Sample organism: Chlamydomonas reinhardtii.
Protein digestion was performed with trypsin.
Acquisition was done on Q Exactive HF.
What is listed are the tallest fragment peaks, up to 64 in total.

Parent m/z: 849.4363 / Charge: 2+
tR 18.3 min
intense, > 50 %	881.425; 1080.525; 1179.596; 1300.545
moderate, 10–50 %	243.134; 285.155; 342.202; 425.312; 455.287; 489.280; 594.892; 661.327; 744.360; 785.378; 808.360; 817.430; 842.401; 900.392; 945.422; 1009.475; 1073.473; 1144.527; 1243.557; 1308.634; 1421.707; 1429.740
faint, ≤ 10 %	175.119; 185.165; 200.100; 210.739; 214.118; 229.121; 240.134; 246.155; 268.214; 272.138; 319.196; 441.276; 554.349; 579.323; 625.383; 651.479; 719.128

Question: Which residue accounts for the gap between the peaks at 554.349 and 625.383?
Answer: The peaks are 71.034 apart, matching alanine (A) with residue mass 71.037.

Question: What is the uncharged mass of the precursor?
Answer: The value is 1696.858 Da, the product of (m/z − 1.00728) and 2.

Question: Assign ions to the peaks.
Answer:
y1	175.12
y4	489.28
y6	661.33
y7	808.36
y8	945.42
y9	1073.47
y10	1144.53
b4	455.29
b5	554.35
b6	625.38
y7-CH4SO	744.36
y8-CH4SO	881.43
y9-CH4SO	1009.48
y10-CH4SO	1080.53
y12-CH4SO	1308.63
y13-CH4SO	1421.71
a2	185.17
int. VLE	342.20

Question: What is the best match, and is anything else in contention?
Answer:
#1 LVLEVAQHM(ox)GDNTVR, near certain, 98%

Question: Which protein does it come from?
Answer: ATP synthase subunit beta, mitochondrial (ATP2, P38482), residues 72 to 86.

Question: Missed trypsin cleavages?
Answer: There are none.